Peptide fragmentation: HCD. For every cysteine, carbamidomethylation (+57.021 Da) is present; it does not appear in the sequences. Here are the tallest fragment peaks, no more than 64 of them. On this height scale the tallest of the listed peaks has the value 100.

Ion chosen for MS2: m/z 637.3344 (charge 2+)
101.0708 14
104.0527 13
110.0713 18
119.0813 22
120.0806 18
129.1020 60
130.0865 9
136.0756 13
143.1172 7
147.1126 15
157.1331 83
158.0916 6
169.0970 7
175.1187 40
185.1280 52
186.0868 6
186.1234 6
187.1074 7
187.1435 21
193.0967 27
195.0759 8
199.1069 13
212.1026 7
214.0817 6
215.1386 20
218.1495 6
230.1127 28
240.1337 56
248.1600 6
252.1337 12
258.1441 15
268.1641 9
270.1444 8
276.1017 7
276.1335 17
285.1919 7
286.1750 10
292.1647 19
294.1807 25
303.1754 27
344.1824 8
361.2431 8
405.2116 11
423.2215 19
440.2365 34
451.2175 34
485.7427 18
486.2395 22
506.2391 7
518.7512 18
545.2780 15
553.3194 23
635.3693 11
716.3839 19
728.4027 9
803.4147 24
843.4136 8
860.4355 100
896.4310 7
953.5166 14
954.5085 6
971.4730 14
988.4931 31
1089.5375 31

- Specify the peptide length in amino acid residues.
  Residue count: 11.

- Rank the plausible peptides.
  ALTQGSYLHQR
Certainty: high

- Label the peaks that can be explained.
  - Q immonium, 101.0708
- H immonium, 110.0713
- Y immonium, 136.0756
- a2, 157.1331
- y1-NH3, 158.0916
- y1, 175.1187
- b2, 185.1280
- int. QG, 186.0868
- int. LT-CO, 187.1435
- int. TQ-H2O, 212.1026
- int. LT, 215.1386
- int. TQ, 230.1127
- b3-H2O, 268.1641
- b3, 286.1750
- y2, 303.1754
- y3, 440.2365
- y8-H2O^2, 485.7427
- y8-NH3^2, 486.2395
- y9^2, 545.2780
- y4, 553.3194
- y5, 716.3839
- y6, 803.4147
- y7-NH3, 843.4136
- y7, 860.4355
- y8-NH3, 971.4730
- y8, 988.4931
- y9, 1089.5375

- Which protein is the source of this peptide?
  Telomere length regulation protein TEL2 homolog (TELO2, Q9Y4R8), residues 240 to 250.

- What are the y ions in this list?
  y1, y2, y3, y4, y5, y6, y7, y8 and y9.